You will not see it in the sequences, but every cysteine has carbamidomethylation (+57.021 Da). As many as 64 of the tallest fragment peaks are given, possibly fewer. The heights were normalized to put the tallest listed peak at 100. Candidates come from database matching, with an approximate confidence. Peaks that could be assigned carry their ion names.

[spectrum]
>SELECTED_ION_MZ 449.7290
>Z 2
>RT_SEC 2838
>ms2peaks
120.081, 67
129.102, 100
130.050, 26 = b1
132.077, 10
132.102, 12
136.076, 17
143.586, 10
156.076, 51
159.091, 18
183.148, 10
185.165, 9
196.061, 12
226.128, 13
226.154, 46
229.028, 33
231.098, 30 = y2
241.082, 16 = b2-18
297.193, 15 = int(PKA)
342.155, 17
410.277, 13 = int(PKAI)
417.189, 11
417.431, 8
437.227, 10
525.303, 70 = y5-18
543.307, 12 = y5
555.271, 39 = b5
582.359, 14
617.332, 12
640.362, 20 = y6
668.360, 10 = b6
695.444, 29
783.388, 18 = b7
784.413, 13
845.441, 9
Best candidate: [+42.0106]-SEPKAIDP
Probability: 99%
Competing matches: none
Modifications: acetylation on the N-terminus | Monoisotopic mass: 897.4444 Da | Matched intensity: 33% | Bond coverage: 6 of 7 | Protein: Protein phosphatase 3 catalytic subunit alpha (PPP3CA, Q08209) | Species: Homo sapiens | Neutral mass: 897.443 Da | Order not fixed by the main ion series: K4-A5

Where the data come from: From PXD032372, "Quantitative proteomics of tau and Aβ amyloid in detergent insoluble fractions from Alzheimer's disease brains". Biological source: Homo sapiens. The sample: material: frontal cortex; clinical group: Alzheimer's disease. Protease for the digest: Lys-N. Note that the data were acquired on Orbitrap Eclipse with HCD fragmentation.